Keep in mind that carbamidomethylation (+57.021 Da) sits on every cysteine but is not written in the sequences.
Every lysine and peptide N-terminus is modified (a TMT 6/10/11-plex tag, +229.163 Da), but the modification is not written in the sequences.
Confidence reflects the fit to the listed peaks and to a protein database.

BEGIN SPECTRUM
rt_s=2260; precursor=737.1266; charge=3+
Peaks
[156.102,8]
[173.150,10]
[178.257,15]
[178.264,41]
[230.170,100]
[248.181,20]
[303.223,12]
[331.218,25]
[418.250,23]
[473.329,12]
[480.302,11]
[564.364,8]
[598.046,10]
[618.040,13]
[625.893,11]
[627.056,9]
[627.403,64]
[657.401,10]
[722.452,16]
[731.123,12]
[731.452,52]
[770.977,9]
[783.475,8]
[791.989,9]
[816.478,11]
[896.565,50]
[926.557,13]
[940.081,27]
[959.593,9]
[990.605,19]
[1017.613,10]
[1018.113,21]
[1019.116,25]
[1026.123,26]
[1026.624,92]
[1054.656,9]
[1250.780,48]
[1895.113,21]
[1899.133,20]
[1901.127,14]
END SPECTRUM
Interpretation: TSPSKPVSALRPGPK
Confidence: 99%
Lower-ranked matches: nothing close
Modified residues: only the fixed ones; Share of listed intensity explained: 56%; Backbone bonds with an ion: 7 of 14; Order not shown by the fragments: P3-K5, P6-V7, S8-A9, L10-R11, P12-G13, P14-K15
Explained peaks:
- intact tag, 230.170
- a1, 303.223
- b1, 331.218
- b2, 418.250
- y2, 473.329
- b5^2, 480.302
- y13^3, 598.046
- y10^2, 625.893
- y14^3, 627.056
- y4, 627.403
- b9^2, 657.401
- p-H2O^3, 731.123
- p-NH3^3, 731.452
- b11-NH3^2, 783.475
- b11^2, 791.989
- y13^2, 896.565
- y14^2, 940.081
- b5, 959.593
- y8, 1054.656
- y10, 1250.780

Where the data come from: The sample material stems from Cricetulus griseus. Sample details: tmt channels: CHO-K1-IgG cells, CHL-YN-IgG cells, lung tissue (triplicates); fraction: 24. The digestion used trypsin. Data were collected with HCD fragmentation on Orbitrap Fusion Lumos.